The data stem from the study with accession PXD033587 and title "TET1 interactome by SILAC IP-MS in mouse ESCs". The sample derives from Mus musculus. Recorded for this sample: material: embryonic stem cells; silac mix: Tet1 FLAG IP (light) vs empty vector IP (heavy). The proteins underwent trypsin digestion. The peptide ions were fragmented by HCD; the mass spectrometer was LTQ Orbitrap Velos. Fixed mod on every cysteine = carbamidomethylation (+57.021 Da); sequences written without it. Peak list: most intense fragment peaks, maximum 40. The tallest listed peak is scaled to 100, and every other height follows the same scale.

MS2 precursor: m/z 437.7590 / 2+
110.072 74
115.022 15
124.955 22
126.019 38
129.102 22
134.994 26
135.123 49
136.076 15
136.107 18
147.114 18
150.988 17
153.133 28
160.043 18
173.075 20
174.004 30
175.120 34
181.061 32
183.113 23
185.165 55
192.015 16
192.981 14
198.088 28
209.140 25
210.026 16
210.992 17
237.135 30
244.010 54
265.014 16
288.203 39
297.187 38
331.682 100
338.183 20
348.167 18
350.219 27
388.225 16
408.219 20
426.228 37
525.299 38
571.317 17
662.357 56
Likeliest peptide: VIHVESGK(+6.02)
How sure: 99%
Other possibilities: -
Chemical formula: C32[13C]6H65N11O12
Calculated mass: 873.5015 Da
Mass error: +2.2 ppm
Explained intensity: 51%
Backbone bonds with an ion: 6 of 7
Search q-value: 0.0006
Protein match: SWI/SNF-related matrix-associated actin-dependent regulator of chromatin subfamily A member 4 (Smarca4, Q3TKT4)
Organism: Mus musculus
Identified fragments:
110.072 74 Imm-H
115.022 15 ?
124.955 22 ?
126.019 38 ?
129.102 22 ?
134.994 26 ?
135.123 49 y1-H2O
136.076 15 ?
136.107 18 y1-NH3
147.114 18 ?
150.988 17 ?
153.133 28 y1
160.043 18 ?
173.075 20 ?
174.004 30 ?
175.120 34 ?
181.061 32 ?
183.113 23 ?
185.165 55 a2
192.015 16 ?
192.981 14 ?
198.088 28 ?
209.140 25 internal HV-CO
210.026 16 ?
210.992 17 ?
237.135 30 internal HV
244.010 54 ?
265.014 16 ?
288.203 39 ?
297.187 38 y3
331.682 100 y6(2+)
338.183 20 ?
348.167 18 ?
350.219 27 b3
388.225 16 y7(2+)
408.219 20 y4-H2O
426.228 37 y4
525.299 38 y5
571.317 17 ?
662.357 56 y6